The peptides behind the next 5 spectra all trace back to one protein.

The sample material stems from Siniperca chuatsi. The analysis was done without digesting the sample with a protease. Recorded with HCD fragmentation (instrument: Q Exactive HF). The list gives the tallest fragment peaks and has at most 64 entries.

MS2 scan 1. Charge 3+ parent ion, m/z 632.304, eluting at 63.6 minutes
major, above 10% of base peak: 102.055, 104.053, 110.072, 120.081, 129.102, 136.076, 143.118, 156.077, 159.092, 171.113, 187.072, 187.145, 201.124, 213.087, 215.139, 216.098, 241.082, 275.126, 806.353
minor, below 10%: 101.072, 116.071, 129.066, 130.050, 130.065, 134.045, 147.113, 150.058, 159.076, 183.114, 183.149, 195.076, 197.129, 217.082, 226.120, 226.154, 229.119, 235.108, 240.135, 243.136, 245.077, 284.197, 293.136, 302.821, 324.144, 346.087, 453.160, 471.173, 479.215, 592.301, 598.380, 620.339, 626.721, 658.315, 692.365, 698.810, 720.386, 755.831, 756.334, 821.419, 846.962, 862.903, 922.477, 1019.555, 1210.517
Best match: GIITNWDDMEKIWHH, 99%
Fragment ions: 143.118: a2, 156.077: y1, 110.072: immonium H, 171.113: b2, 102.055: immonium E, 159.092: immonium W, 806.353: y12++, 275.126: y2-H2O, 104.053: immonium M, 293.136: y2, 479.215: y3, 756.334: y11++ iso1, 592.301: y4, 698.810: y10++, 284.197: b3, 755.831: y11++, 862.903: y13++

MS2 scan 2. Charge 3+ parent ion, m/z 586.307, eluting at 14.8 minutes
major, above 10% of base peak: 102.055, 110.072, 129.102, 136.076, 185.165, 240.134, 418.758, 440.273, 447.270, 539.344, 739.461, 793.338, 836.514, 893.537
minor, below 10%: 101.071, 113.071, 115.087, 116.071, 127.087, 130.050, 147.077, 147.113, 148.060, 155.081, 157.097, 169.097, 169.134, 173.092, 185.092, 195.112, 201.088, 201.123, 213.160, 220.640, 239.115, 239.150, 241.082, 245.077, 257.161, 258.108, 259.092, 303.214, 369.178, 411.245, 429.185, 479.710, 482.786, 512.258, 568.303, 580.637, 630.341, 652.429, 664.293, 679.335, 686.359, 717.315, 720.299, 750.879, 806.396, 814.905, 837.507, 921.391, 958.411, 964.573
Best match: KQEYDEAGPSIVHRK, 99%
Fragment ions: 129.102: y1-H2O, 539.344: y4, 440.273: y3, 185.165: IV-CO internal, 102.055: immonium E, 418.758: y7++, 110.072: immonium H, 447.270: y8++, 240.134: b2-NH3, 793.338: b6, 739.461: y6, 893.537: y8, 136.076: immonium Y, 836.514: y7, 652.429: y5, 921.391: b8, 303.214: y2, 201.123: SI internal, 213.160: IV internal, 147.113: y1, 750.879: y13++, 664.293: b5, 806.396: y14-NH3++, 127.087: GP-CO internal, 185.092: b3-NH3++, 686.359: y12++, 173.092: EA-CO internal, 101.071: immonium Q, 245.077: DE internal, 201.088: EA internal, 814.905: y14++, 258.108: QE internal, 580.637: precursor-NH3+++, 964.573: y9, 239.150: b2-H2O, 482.786: y9++, 155.081: GP internal, 369.178: b3-NH3, 220.640: y3++, 257.161: b2

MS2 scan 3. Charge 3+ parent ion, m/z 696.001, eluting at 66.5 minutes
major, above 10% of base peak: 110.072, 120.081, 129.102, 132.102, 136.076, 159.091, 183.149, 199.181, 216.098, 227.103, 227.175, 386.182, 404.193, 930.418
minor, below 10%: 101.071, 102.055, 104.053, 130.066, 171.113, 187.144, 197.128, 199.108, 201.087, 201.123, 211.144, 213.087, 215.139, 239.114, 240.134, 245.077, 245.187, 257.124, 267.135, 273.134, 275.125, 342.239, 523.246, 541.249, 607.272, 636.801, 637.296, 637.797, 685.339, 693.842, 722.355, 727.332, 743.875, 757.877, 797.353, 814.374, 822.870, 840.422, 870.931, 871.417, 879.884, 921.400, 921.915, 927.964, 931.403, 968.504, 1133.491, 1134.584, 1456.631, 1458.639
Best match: IITNWDDMEKIWHHTF, 99%
Fragment ions: 199.181: a2, 110.072: immonium H, 227.175: b2, 159.091: immonium W, 120.081: immonium F, 404.193: y3, 216.098: TN internal, 386.182: y3-H2O, 930.418: y14++, 102.055: immonium E, 541.249: y4, 727.332: y5, 239.114: HT internal, 275.125: HH internal, 921.915: y14-NH3++, 215.139: IT internal, 822.870: y12++, 840.422: y6, 921.400: y14-H2O++, 104.053: immonium M, 1458.639: y11, 267.135: y2, 879.884: y13++, 187.144: IT-CO internal, 197.128: IT-H2O internal, 523.246: y4-H2O, 968.504: y7

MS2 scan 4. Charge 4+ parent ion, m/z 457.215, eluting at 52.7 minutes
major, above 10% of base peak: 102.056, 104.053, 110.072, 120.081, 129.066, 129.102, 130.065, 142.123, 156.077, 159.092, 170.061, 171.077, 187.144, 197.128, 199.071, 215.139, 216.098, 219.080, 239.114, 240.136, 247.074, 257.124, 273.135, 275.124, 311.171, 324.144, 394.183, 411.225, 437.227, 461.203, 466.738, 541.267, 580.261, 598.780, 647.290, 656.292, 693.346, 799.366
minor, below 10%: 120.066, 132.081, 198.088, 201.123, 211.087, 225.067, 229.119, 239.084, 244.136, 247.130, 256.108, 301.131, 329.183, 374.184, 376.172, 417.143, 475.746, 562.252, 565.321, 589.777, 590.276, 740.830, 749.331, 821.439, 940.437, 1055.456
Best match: ITNWDDMEKIWHHT, 99%
Fragment ions: 110.072: immonium H, 257.124: y2, 159.092: immonium W, 239.114: y2-H2O, 187.144: a2, 216.098: TN internal, 394.183: y3, 580.261: y4, 104.053: immonium M, 215.139: b2, 273.135: NW-CO internal, 598.780: y9++, 541.267: y8++, 693.346: y5, 656.292: y10++, 129.066: y2++, 219.080: DM-CO internal, 275.124: HH internal, 466.738: y7-H2O++, 437.227: IWH internal, 324.144: WH internal, 311.171: b3-H2O, 197.128: b2-H2O, 411.225: y6++, 647.290: y10-H2O++, 461.203: WHH internal, 102.056: y1-H2O, 247.074: DM internal, 247.130: HH-CO internal, 821.439: y6, 475.746: y7++, 749.331: y11++, 376.172: y3-H2O, 590.276: y9-H2O++ iso1, 562.252: y4-H2O, 589.777: y9-H2O++, 329.183: b3, 198.088: TN-H2O internal, 417.143: WDD internal, 565.321: KIWH internal, 301.131: NW internal, 120.066: y1

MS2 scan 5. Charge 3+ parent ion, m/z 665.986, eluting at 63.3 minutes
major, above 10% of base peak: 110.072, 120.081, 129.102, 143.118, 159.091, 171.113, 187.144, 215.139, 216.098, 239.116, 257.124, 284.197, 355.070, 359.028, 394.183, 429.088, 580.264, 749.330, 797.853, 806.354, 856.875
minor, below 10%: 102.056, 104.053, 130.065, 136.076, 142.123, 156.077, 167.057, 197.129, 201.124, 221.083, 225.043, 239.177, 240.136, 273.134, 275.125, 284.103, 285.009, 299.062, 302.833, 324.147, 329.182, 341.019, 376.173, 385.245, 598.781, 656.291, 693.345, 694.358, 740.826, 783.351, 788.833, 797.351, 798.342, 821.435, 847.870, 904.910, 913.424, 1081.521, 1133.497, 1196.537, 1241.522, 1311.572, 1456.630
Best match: GIITNWDDMEKIWHHT, 99%
Fragment ions: 143.118: a2, 257.124: y2, 110.072: immonium H, 171.113: b2, 856.875: y13++, 239.116: y2-H2O, 187.144: IT-CO internal, 216.098: TN internal, 215.139: IT internal, 159.091: immonium W, 806.354: y12++, 394.183: y3, 580.264: y4, 749.330: y11++, 284.197: b3, 797.853: y12-NH3++, 1311.572: y10, 821.435: y6, 693.345: y5, 102.056: y1-H2O, 1196.537: y9, 275.125: HH internal, 598.781: y9++, 847.870: y13-H2O++, 913.424: y14++, 197.129: IT-H2O internal, 797.351: y12-H2O++, 740.826: y11-NH3++, 656.291: y10++, 324.147: WH internal, 1081.521: y8, 904.910: y14-NH3++, 376.173: y3-H2O, 329.182: ITN internal, 385.245: b4, 104.053: immonium M

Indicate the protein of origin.
Skeletal muscle alpha-actin (Q6TKP3).

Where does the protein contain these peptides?
GIITNWDDMEKIWHH (76-90), GIITNWDDMEKIWHHT (76-91), IITNWDDMEKIWHHTF (77-92), ITNWDDMEKIWHHT (78-91), KQEYDEAGPSIVHRK (361-375).

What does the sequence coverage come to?
Sequence coverage: 32/377 residues, 8%.